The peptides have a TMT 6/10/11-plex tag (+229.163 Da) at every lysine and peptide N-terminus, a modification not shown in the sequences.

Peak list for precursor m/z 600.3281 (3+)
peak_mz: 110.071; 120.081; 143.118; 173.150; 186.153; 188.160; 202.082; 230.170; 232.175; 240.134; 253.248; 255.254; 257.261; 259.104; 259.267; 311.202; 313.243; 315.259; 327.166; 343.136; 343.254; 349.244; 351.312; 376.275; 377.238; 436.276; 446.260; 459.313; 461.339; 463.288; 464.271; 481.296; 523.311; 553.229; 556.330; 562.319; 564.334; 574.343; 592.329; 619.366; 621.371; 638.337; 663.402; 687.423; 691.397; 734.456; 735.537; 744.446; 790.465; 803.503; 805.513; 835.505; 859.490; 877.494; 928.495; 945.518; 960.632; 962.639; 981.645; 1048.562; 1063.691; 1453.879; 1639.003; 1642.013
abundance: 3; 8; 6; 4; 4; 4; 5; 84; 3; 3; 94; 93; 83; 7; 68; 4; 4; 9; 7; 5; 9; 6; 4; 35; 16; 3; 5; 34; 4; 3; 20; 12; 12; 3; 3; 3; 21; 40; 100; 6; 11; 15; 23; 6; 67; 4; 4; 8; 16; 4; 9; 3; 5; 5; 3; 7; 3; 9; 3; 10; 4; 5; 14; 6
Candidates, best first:
#1 FSQVVSNGLDM[+15.9949]K (very likely)
PTMs: oxidation on M11; Chemical formula: C73[13C]8H133N17[15N]2O24S; Monoisotopic mass: 1797.9701 Da; Precursor error: -4.2 ppm; Explained intensity: 51%; Backbone bonds with an ion: 10 of 11; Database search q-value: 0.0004; Precursor neutral mass: 1797.962 Da; Order not shown by the fragments: N7-G8
Annotated peaks:
ion	m/z
y1+	376.28
y2+	523.31
y3+	638.34
b1+	377.24
b2+	464.27
b3+	592.33
b4+	691.40
b5+	790.47
b6+	877.49
b8+	1048.56
y2-CH4SO+	459.31
y3-CH4SO+	574.34
y4-CH4SO+	687.42
y5-CH4SO+	744.45
y7-CH4SO+	945.52
b2-H2O+	446.26
b6-H2O+	859.49
a1+	349.24
a2+	436.28
a3+	564.33
a4+	663.40
int SNG	259.10
imm(F)	120.08
tag ion	230.17

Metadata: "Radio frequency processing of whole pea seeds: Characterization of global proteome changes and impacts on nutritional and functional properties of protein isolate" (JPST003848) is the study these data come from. Origin (species): Lathyrus oleraceus subsp. oleraceus. The sample: material: seed protein isolate. Proteins were subjected to digestion with trypsin. Spectra were acquired on Q Exactive.